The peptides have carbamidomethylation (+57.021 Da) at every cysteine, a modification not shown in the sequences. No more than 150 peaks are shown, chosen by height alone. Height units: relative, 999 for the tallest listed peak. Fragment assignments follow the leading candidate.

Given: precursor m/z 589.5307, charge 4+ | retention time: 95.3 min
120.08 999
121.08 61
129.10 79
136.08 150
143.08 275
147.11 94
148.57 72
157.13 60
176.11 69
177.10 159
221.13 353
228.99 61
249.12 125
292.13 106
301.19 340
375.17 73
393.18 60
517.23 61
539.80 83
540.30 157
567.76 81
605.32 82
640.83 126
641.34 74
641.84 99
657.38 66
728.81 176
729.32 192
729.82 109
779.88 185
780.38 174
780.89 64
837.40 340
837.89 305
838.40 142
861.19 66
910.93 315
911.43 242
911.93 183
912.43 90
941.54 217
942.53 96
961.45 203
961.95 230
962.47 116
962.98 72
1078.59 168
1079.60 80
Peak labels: y1 +K at 147.11, y3 +PG at 301.19, y8 at 941.54, y9 +H at 1078.59, y9²⁺ at 539.80, y10²⁺ +M at 605.32, y13²⁺ +DYA at 779.88, y14²⁺ +D at 837.40, y15²⁺ +F at 910.93, y16²⁺ +T at 961.45, b2 +AA at 143.08, y1-H2O at 129.10, FT-CO internal at 221.13, FT internal at 249.12, SGF internal at 292.13, SGFT internal at 393.18, F immonium at 120.08, Y immonium at 136.08, F immonium isotope at 121.08, y13²⁺ isotope at 780.38, y13²⁺ 2nd isotope at 780.89, y15²⁺ isotope at 911.43, y15²⁺ 2nd isotope at 911.93, y15²⁺ 3rd isotope at 912.43, y16²⁺ isotope at 961.95, y9 isotope at 1079.60
Interpretation: AASGFTFDDYAMHWVRQAPGK
Assignment confidence: 99%
Chemical formula: C107H151N29O30S
Error: +1.5 ppm
Bonds covered: 10 of 20
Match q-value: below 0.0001
Cleavage: one end was not made by the enzyme
Residues the ladder does not order: S3-F5, D9-A11, W14-A18, P19-G20

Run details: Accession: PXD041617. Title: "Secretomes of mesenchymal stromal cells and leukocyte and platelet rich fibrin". Material from Homo sapiens was analysed. Sample details: material: L-PRF conditioned medium; extract: conditioned medium, 3 kDa ultrafiltration. Digestion was done with trypsin. Fragmentation: HCD; instrument: LTQ Orbitrap Elite.